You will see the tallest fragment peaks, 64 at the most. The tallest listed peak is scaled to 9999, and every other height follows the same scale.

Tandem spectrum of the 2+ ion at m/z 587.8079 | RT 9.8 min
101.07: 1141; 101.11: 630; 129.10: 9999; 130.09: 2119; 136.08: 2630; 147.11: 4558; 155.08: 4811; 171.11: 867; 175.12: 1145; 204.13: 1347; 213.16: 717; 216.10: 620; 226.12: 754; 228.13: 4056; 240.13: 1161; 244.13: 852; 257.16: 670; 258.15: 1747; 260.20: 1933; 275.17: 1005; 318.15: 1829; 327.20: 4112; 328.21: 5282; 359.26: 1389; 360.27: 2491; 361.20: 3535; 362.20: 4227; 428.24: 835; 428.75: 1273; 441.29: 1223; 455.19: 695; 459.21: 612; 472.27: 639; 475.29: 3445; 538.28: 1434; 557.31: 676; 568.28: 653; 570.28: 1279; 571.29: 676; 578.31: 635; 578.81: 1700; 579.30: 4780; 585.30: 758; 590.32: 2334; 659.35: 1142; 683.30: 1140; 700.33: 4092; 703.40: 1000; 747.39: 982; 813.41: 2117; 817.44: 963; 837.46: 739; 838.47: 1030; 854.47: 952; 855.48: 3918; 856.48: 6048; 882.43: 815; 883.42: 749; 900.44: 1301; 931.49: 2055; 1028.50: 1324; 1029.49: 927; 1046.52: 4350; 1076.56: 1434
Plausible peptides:
#1 KDNNLDISQK | confident, 99%
Modifications: none; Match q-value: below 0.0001; Protein: Aminotransferase (MMP1072, Q6LYB9); Position in protein: 75-84; Taxon: Methanococcus maripaludis; Neutral mass: 1173.601 Da
Peak labels: 101.07 = imm. Q, 101.11 = a1, 129.10 = y1-18, 130.09 = y1-17, 147.11 = y1, 216.10 = int. SQ, 226.12 = b2-18, 228.13 = int. NL, 244.13 = b2, 257.16 = y2-18, 258.15 = y2-17, 275.17 = y2, 362.20 = y3, 455.19 = b4-17, 475.29 = y4, 568.28 = b5-17, 578.81 = precursor-18(2+), 579.30 = precursor-17(2+), 585.30 = b5, 590.32 = y5, 683.30 = b6-17, 700.33 = b6, 703.40 = y6, 813.41 = b7, 817.44 = y7, 882.43 = b8-18, 883.42 = b8-17, 900.44 = b8, 931.49 = y8, 1028.50 = b9, 1029.49 = y9-17, 1046.52 = y9

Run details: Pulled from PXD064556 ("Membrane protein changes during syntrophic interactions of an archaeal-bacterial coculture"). The study's record names Nitratidesulfovibrio vulgaris str. Hildenborough and Methanococcus maripaludis S2. Digestion protease: trypsin. Spectra from Orbitrap Exploris 480, fragmentation method HCD.